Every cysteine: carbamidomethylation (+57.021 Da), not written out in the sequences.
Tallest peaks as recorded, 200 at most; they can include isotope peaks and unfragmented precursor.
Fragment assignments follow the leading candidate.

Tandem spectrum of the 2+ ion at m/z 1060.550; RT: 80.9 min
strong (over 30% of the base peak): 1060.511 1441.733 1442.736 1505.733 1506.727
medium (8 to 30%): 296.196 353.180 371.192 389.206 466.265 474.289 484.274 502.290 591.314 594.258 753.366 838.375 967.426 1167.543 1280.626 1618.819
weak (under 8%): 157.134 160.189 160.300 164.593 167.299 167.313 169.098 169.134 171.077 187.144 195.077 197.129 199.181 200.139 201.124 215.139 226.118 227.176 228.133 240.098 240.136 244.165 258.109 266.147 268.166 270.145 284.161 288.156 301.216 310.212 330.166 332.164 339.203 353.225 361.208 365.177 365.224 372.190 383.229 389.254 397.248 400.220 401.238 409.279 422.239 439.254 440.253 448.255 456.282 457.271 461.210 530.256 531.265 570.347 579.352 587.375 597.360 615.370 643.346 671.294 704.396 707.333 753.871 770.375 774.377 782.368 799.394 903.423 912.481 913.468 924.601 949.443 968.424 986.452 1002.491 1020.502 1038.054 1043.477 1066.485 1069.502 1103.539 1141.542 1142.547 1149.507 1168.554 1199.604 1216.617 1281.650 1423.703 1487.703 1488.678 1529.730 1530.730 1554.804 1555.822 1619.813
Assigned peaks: [(594.258, "y5"), (707.333, "y6 +I"), (838.375, "y7 +M"), (967.426, "y8 +E"), (1066.485, "y9 +V"), (1167.543, "y10 +T"), (1280.626, "y11 +L"), (1505.733, "y13 +PQ"), (753.366, "y13(2+)"), (1618.819, "y14 +I"), (215.139, "b2 +LT"), (389.206, "b4 +SS"), (502.290, "b5 +I"), (615.370, "b6 +I"), (200.139, "y2-H2O"), (201.124, "y2-NH3"), (530.256, "y5-CH4SO"), (774.377, "y7-CH4SO"), (903.423, "y8-CH4SO"), (1002.491, "y9-CH4SO"), (1103.539, "y10-CH4SO"), (1149.507, "y10-H2O"), (1216.617, "y11-CH4SO"), (1441.733, "y13-CH4SO"), (1487.703, "y13-H2O"), (1488.678, "y13-NH3"), (197.129, "b2-H2O"), (284.161, "b3-H2O"), (371.192, "b4-H2O"), (484.274, "b5-H2O"), (597.360, "b6-H2O"), (187.144, "a2"), (361.208, "a4"), (474.289, "a5"), (587.375, "a6"), (199.181, "internal II-CO"), (226.118, "internal PQ"), (227.176, "internal II"), (228.133, "internal IN"), (270.145, "internal SSI-H2O"), (288.156, "internal SSI"), (330.166, "internal TVE"), (339.203, "internal IPQ"), (401.238, "internal SSII"), (440.253, "internal PQLT"), (461.210, "internal TVEM"), (753.871, "y13(2+)+i"), (968.424, "y8+i"), (1168.554, "y10+i"), (1442.736, "y13-CH4SO+i"), (1506.727, "y13+i"), (1619.813, "y14+i")]
Sequence: LTSSIIPQLTVEMINDM(ox)AK (prob. 0.99)
PTMs: oxidation on M17
Share of listed intensity explained: 65%
Protein's organism: Segatella baroniae

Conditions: The sample is from Segatella baroniae B14. Digested with trypsin. The peptide ions were fragmented by HCD; the mass spectrometer was Q Exactive HF.